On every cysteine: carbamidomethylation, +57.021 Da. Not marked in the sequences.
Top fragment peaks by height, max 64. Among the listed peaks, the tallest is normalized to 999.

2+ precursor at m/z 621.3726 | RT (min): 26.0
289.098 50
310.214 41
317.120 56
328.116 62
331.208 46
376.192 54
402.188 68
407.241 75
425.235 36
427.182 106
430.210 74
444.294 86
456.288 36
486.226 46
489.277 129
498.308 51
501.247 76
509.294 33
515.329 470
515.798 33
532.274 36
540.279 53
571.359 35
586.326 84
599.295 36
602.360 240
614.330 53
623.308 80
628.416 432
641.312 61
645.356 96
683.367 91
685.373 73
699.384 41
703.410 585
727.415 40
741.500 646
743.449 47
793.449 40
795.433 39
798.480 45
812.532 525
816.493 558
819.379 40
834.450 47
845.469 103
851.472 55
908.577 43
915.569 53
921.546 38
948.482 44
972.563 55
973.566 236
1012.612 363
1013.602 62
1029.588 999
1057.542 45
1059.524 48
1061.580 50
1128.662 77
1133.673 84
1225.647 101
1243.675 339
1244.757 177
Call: LVGCALLALGVR
Conf.: 99%
Formula: C55H100N16O14S
Error: -1.5 ppm
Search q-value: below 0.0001
Protein: Guided entry of tail-anchored proteins factor CAMLG (Camlg, P49070)
Location: 191-202
Protein's organism: Mus musculus
Precursor neutral mass: 1240.731 Da
Ion assignments:
mz,ion
1029.588,y10
741.500,y7
812.532,y8
515.329,y5
628.416,y6
444.294,y4
1128.662,y11
501.247,b5
430.210,b4
972.563,y9
614.330,b6
498.308,y5-NH3
289.098,internal GCA
331.208,y3
727.415,b7

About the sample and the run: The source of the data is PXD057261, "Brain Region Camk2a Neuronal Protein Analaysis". The sample analysed here came from Mus musculus. Sample details: extract: BONCAT-labelled protein enrichment (DBCO beads). The digestion used trypsin. MS instrument: timsTOF Pro.